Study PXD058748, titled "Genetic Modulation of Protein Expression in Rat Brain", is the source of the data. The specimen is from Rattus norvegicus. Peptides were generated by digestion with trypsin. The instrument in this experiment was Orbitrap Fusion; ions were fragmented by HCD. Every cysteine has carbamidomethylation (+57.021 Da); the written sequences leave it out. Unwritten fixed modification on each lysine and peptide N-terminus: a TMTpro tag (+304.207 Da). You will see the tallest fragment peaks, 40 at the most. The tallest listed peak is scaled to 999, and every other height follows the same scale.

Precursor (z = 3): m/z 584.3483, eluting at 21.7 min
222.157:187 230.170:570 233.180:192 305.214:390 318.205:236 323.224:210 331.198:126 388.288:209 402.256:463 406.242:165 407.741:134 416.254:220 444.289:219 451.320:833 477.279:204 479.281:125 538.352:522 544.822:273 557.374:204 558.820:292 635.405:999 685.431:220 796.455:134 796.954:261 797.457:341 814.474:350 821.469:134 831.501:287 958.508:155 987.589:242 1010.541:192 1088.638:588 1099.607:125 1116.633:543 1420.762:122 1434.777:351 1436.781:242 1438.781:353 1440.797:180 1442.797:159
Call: RIQEVGEPSK
Est. probability: 99%
Also possible: none
Modified residues: only the fixed ones; Mass error: -0.2 ppm; Intensity explained: 54%; Backbone bonds with an ion: 6 of 9; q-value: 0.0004; Taxon: Rattus norvegicus; Measured neutral mass: 1750.023 Da; Order not fixed by the main ion series: R1-E4
Identified fragments:
| m/z | ion |
|---|---|
| 451.320 | y1 |
| 538.352 | y2 |
| 635.405 | y3 |
| 318.205 | y3^2+ |
| 821.469 | y5 |
| 831.501 | b4 |
| 416.254 | b4^2+ |
| 987.589 | b6 |
| 1116.633 | b7 |
| 558.820 | b7^2+ |
| 557.374 | b2-NH3 |
| 685.431 | b3-NH3 |
| 814.474 | b4-NH3 |
| 407.741 | b4-NH3^2+ |
| 1099.607 | b7-NH3 |
| 1088.638 | a7 |
| 305.214 | cleaved tag |